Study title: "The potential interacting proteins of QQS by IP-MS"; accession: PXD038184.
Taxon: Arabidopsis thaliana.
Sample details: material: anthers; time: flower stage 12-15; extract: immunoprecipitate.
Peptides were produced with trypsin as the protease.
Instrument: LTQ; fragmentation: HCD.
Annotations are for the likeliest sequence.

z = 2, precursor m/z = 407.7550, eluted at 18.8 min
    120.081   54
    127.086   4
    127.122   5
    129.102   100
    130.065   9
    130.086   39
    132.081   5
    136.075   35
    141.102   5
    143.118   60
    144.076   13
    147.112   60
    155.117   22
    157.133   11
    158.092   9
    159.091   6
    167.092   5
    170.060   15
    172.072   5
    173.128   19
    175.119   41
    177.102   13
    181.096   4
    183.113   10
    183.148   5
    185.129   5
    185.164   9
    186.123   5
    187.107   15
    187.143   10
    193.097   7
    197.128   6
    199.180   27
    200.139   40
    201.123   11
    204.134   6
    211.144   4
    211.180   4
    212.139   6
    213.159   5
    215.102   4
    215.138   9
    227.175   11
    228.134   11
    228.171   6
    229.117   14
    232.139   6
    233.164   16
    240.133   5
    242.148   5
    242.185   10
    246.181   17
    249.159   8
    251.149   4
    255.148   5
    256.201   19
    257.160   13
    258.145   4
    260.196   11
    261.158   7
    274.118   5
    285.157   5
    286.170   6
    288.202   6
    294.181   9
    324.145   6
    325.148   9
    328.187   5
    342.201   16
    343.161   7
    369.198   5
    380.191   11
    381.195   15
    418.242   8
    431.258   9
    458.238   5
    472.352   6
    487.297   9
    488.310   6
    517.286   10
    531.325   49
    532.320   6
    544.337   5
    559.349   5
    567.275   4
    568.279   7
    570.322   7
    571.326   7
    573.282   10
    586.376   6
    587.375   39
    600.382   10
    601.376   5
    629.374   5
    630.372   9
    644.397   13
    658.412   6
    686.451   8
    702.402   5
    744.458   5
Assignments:
m/z 147.112: y1 +K
m/z 246.181: y2 +V
m/z 472.352: y4 +IL
m/z 587.375: y5 +D
m/z 228.134: b2 +(cam)-AV
m/z 343.161: b3 +D
m/z 129.102: y1-18
m/z 130.086: y1-17
m/z 228.171: y2-18
m/z 325.148: b3-18
m/z 200.139: a2
Proposed peptide: (cam)-AVDILVK (speculative)
Measured neutral mass: 813.495 Da